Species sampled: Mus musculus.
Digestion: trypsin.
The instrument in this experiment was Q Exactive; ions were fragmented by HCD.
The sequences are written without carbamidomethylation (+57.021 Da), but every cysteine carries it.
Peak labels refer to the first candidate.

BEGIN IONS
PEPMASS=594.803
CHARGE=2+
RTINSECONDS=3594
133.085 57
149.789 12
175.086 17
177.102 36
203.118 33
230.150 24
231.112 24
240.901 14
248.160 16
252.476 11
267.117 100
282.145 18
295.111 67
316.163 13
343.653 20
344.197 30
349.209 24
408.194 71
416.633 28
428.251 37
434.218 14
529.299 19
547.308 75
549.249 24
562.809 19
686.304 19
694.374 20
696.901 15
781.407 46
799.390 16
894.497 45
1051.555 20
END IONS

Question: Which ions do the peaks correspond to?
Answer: 230.150 -> y2-18, 231.112 -> b2-64, 248.160 -> y2, 267.117 -> a2, 295.111 -> b2, 344.197 -> b3-64, 349.209 -> y3, 408.194 -> b3, 428.251 -> int(PTTK), 529.299 -> y5-18, 547.308 -> y5, 694.374 -> y6, 781.407 -> y7, 894.497 -> y8

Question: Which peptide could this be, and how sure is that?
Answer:
1. M(ox)FLSFPTTKT: 0.99

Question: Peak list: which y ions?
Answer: y2, y3, y5, y6, y7 and y8.

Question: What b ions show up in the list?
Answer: b2 and b3.

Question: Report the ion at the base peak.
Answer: The peak at m/z 267.117 is assigned to a2, which represents the first 2 residues (MF), charge 1+, minus CO.